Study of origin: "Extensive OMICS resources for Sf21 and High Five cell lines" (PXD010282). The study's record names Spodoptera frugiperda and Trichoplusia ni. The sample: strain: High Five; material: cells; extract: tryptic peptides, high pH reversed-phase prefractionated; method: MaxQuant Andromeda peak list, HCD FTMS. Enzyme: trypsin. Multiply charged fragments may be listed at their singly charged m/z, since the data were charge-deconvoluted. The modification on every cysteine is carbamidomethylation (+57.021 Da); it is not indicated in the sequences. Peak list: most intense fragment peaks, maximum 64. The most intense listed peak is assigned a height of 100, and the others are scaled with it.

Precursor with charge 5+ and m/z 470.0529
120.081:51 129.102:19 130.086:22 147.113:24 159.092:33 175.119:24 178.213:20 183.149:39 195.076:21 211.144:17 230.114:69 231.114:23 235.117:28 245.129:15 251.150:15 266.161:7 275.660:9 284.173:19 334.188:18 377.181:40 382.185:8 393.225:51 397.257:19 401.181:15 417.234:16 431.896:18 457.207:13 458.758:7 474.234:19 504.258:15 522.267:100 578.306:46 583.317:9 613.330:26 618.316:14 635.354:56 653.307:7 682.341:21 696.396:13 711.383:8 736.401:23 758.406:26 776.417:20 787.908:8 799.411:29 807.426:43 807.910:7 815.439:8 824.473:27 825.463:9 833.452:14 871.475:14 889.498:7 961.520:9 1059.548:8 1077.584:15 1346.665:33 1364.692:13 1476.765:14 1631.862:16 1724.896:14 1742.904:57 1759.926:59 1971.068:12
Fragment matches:
120.08	immonium F
129.10	y_1-H2O
130.09	y_1-NH3
147.11	y_1
159.09	immonium W
230.11	b_2
266.16	y_2-H2O
284.17	y_2
377.18	b_3
397.26	y_3
457.21	b_4-NH3
474.23	b_4
613.33	y_5
799.41	y_6
807.43	y_13-H2O++
1631.86	y_13
1742.90	y_14-NH3
1759.93	y_14
Peptide call: TQFPIQTVRPELHWTDLHK
Confidence: confident, 99%
Elemental formula: C108H164N30O29
Theoretical neutral mass: 2345.2280 Da
Error: +0.0 ppm
Explained intensity: 38%
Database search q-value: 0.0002
Observed mass: 2345.228 Da